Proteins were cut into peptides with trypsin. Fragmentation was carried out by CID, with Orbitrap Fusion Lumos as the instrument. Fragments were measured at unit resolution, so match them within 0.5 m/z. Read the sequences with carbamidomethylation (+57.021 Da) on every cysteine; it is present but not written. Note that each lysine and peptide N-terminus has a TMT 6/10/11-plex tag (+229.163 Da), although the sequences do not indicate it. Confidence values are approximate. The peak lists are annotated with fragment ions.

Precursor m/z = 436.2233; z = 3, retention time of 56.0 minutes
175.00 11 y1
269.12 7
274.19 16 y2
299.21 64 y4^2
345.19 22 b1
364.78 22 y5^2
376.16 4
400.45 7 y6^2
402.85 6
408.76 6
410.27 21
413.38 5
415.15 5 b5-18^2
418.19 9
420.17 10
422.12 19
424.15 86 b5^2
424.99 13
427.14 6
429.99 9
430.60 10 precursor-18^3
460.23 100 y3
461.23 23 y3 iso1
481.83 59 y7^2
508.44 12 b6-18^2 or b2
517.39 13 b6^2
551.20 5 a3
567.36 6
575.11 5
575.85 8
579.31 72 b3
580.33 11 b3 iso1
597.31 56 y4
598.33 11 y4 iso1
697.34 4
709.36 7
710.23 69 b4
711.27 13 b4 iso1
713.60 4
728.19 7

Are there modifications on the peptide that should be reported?
No, there is none to report.

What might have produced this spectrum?
DYAMHWVR (0.99)

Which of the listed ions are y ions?
y1, y2, y3, y4, y5, y6 and y7.